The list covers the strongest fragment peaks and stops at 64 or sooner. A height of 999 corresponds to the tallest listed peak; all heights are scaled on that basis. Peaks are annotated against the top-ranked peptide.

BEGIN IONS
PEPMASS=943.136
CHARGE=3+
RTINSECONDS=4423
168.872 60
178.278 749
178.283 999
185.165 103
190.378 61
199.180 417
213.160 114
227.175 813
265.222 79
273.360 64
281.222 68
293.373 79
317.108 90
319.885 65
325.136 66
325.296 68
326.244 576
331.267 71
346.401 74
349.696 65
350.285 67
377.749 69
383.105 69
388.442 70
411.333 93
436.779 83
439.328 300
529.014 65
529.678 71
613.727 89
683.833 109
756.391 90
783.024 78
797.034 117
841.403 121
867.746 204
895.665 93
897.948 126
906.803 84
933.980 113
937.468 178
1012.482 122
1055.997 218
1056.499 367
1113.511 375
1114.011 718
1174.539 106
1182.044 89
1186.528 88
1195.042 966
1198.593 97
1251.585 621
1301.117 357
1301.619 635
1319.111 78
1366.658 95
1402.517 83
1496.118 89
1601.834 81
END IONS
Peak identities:
y21(2+) 1195.042
b2 227.175
y20(2+)+i 1114.011
y23(2+)+i 1301.619
y22(2+) 1251.585
b3 326.244
a2 199.180
y20(2+) 1113.511
y19(2+)+i 1056.499
y23(2+) 1301.117
b4 439.328
y19(2+) 1055.997
y23(3+) 867.746
precursor-NH3(3+) 937.468
y16(2+) 897.948
y18(2+) 1012.482
y15(2+) 841.403
internal-IV 213.160
y12(2+) 683.833
internal-IV-CO 185.165
y12 1366.658
a4 411.333
internal-DSN 317.108
y21-NH3(2+) 1186.528
Plausible peptides:
1) LIVLYDSNDISLDGDLDRSFSENVK - strong, 90%
Modifications: none; Monoisotopic mass: 2826.3923 Da; Cleavages seen: 9 of 24; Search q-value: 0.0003; Taxon: Bacillus subtilis; Neutral mass: 2826.386 Da

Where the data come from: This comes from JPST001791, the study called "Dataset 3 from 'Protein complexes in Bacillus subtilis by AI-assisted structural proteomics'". Sample source (organism): Bacillus subtilis subsp. subtilis str. 168. Conditions of this sample: strain: 168; material: cells, soluble proteome; treatment: in-cell crosslinking with DSSO; extract: crosslinked peptides enriched by cation exchange and size exclusion chromatography. Enzymatic digestion was performed using trypsin. Measured on Orbitrap Fusion Lumos.